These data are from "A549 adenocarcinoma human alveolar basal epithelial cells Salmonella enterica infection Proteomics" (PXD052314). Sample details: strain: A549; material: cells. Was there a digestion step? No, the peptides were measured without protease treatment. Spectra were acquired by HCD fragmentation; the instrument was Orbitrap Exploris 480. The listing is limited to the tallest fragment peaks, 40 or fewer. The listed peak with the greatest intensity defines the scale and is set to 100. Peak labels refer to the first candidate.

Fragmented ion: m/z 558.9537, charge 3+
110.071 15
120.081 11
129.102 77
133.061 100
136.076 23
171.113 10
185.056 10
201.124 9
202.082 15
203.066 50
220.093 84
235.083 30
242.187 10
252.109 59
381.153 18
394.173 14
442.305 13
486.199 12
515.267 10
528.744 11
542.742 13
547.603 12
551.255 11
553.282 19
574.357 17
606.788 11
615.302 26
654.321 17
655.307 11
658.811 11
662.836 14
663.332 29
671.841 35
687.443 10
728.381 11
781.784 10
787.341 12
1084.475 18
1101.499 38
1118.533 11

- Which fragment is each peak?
  133.061 y1+ +N, 220.093 y2+ +S, 574.357 y5+ +KII, 687.443 y6+ +L, 252.109 b2+ +NH, 381.153 b3+ +E, 787.341 b6+ +KYD, 394.173 b6++, 1101.499 b9+ +NSL, 551.255 b9++, 615.302 b10++ +K, 671.841 b11++ +I, 728.381 b12++ +I, 202.082 y2-H2O+, 203.066 y2-NH3+, 235.083 b2-NH3+, 486.199 b8-NH3++, 1084.475 b9-NH3+, 542.742 b9-NH3++, 606.788 b10-NH3++, 662.836 b11-H2O++, 663.332 b11-NH3++, 553.282 parent-NH3+++, 201.124 SL internal, 242.187 LK internal, 442.305 SLKI internal, 110.071 imm. H, 136.076 imm. Y

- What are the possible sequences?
  NHEKYDNSLKIISN - 99%

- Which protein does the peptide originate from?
  Glyceraldehyde-3-phosphate dehydrogenase (GAPDH, P04406, Homo sapiens), residues 136 to 149.

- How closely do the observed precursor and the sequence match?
  Compared with the calculated m/z (558.9530), the error amounts to +1.2 ppm.

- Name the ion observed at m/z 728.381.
  The signal at m/z 728.381 corresponds to b12++, namely the first 12 residues (NHEKYDNSLKII), charge 2+.

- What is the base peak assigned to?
  m/z 133.061 corresponds to y1+, i.e. the last residue (N), charge 1+.